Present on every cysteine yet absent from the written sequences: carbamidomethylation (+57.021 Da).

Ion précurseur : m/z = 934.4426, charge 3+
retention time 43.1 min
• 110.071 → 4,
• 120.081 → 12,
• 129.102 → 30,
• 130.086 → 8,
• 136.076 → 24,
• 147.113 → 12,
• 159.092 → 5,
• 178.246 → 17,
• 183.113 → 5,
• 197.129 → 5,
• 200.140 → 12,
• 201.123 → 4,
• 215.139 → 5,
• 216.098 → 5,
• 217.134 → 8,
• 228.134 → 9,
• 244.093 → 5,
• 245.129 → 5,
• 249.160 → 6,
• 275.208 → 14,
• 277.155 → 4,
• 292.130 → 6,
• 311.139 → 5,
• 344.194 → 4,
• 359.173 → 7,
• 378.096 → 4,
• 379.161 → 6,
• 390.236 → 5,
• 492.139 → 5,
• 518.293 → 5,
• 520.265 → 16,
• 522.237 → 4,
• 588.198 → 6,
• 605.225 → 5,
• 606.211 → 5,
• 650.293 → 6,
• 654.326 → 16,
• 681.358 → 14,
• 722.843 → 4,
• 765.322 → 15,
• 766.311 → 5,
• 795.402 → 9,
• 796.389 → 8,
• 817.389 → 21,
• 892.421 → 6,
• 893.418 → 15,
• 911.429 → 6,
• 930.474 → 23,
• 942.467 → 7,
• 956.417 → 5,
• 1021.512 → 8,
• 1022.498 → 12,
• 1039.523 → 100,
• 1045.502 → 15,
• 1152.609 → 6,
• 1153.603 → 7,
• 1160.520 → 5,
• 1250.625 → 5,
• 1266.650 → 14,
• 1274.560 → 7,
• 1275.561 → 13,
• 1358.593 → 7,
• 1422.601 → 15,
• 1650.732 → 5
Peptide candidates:
- KSQYFYIDN[Deamidated]DM[Oxidation]INIPFNYQDKK [almost certain, 98%]
Modified residues: deamidation on N9 and oxidation on M11 | Formula: C128H185N29O40S | Monoisotopic mass: 2800.3054 Da | Error: +0.2 ppm | Explained intensity: 79% | Bonds covered: 18 of 21 | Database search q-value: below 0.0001 | Neutral mass: 2800.306 Da | Stretches of unproven order: K1-Q3, Y4-F5
Fragment matches:
• 110.071 → 4 [?],
• 120.081 → 12 [F immonium],
• 129.102 → 30 [y(1)-H2O],
• 130.086 → 8 [y(1)-NH3],
• 136.076 → 24 [Y immonium],
• 147.113 → 12 [y(1)],
• 159.092 → 5 [?],
• 178.246 → 17 [?],
• 183.113 → 5 [?],
• 197.129 → 5 [?],
• 200.140 → 12 [internal IN-CO],
• 201.123 → 4 [?],
• 215.139 → 5 [?],
• 216.098 → 5 [internal SQ],
• 217.134 → 8 [?],
• 228.134 → 9 [internal IN],
• 244.093 → 5 [internal QD],
• 245.129 → 5 [b(4)-H2O^2],
• 249.160 → 6 [internal YI-CO],
• 275.208 → 14 [y(2)],
• 277.155 → 4 [internal YI],
• 292.130 → 6 [internal QY],
• 311.139 → 5 [internal YF],
• 344.194 → 4 [b(3)],
• 359.173 → 7 [internal PFN],
• 378.096 → 4 [internal N[Deamidated]DM[Oxidation]],
• 379.161 → 6 [internal SQY],
• 390.236 → 5 [y(3)],
• 492.139 → 5 [?],
• 518.293 → 5 [y(4)],
• 520.265 → 16 [y(8)^2],
• 522.237 → 4 [internal PFNY],
• 588.198 → 6 [?],
• 605.225 → 5 [?],
• 606.211 → 5 [?],
• 650.293 → 6 [internal PFNYQ],
• 654.326 → 16 [b(5)],
• 681.358 → 14 [y(5)],
• 722.843 → 4 [?],
• 765.322 → 15 [internal PFNYQD],
• 766.311 → 5 [?],
• 795.402 → 9 [y(6)],
• 796.389 → 8 [?],
• 817.389 → 21 [b(6)],
• 892.421 → 6 [?],
• 893.418 → 15 [?],
• 911.429 → 6 [?],
• 930.474 → 23 [b(7)],
• 942.467 → 7 [y(7)],
• 956.417 → 5 [?],
• 1021.512 → 8 [y(8)-H2O],
• 1022.498 → 12 [y(8)-NH3],
• 1039.523 → 100 [y(8)],
• 1045.502 → 15 [b(8)],
• 1152.609 → 6 [y(9)],
• 1153.603 → 7 [y(9) isotope],
• 1160.520 → 5 [b(9)],
• 1250.625 → 5 [?],
• 1266.650 → 14 [y(10)],
• 1274.560 → 7 [?],
• 1275.561 → 13 [b(10)],
• 1358.593 → 7 [b(11)-CH4SO],
• 1422.601 → 15 [b(11)],
• 1650.732 → 5 [?]

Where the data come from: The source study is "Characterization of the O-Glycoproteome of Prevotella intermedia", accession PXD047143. The biological source of the sample is Prevotella intermedia ATCC 25611 = DSM 20706. Recorded for this sample: strain: ATCC 25611. Digestion was done with trypsin. The instrument in this experiment was Orbitrap Fusion Lumos.